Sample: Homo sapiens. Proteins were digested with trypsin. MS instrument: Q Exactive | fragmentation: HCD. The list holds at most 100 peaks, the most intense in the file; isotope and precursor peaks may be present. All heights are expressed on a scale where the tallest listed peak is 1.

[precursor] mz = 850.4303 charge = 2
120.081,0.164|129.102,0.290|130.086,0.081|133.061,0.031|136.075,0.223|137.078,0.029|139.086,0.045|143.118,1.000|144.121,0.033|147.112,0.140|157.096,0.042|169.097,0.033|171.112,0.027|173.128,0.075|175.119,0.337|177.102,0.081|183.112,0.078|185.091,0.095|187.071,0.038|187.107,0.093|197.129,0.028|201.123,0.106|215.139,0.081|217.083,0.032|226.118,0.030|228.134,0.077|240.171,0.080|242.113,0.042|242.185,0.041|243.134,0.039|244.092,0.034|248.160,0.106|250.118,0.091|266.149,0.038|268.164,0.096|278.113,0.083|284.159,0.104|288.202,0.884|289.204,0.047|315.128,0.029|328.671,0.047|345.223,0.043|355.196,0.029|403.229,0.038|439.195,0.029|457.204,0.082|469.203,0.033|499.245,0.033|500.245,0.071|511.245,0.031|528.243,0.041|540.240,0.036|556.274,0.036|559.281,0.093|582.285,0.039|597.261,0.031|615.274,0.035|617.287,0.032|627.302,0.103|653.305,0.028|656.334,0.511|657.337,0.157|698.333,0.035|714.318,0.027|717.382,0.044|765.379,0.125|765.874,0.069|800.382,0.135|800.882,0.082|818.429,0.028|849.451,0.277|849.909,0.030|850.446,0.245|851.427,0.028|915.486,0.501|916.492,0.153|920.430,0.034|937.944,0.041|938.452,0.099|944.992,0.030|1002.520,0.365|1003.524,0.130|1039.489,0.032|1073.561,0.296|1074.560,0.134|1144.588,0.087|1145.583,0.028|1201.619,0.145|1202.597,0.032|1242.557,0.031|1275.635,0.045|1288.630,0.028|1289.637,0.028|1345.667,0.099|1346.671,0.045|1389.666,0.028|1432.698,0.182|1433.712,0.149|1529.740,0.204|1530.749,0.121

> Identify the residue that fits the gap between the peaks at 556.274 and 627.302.
For a gap of 71.028, the match is alanine (A), with residue mass 71.037.

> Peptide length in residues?
A total of 18 residues.

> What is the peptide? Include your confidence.
1. [+57.0215]-LPSGSGAASPTGSAVDIR: high

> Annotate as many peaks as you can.
a(1): 143.118
a(1) M+1: 144.121
int PS-28: 157.096
b(1): 171.112
y(1): 175.119
int PS: 185.091
a(2): 240.171
int PSG: 242.113
b(2): 268.164
y(2): 288.202
y(2) M+1: 289.204
b(3): 355.196
y(3): 403.229
int PSGSGA: 457.204
b(5): 499.245
b(6): 556.274
b(7): 627.302
b(8): 698.333
y(7): 717.382
y(17)^2+: 765.379
y(8): 818.429
y(9): 915.486
y(9) M+1: 916.492
y(10): 1002.520
y(10) M+1: 1003.524
y(11): 1073.561
y(11) M+1: 1074.560
y(12): 1144.588
y(12) M+1: 1145.583
y(13): 1201.619
y(14): 1288.630
y(14) M+1: 1289.637
y(15): 1345.667
y(15) M+1: 1346.671
y(16): 1432.698
y(16) M+1: 1433.712
y(17): 1529.740
y(17) M+1: 1530.749

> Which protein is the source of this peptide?
Neuroblast differentiation-associated protein AHNAK (AHNAK, Q09666), residues 208 to 225.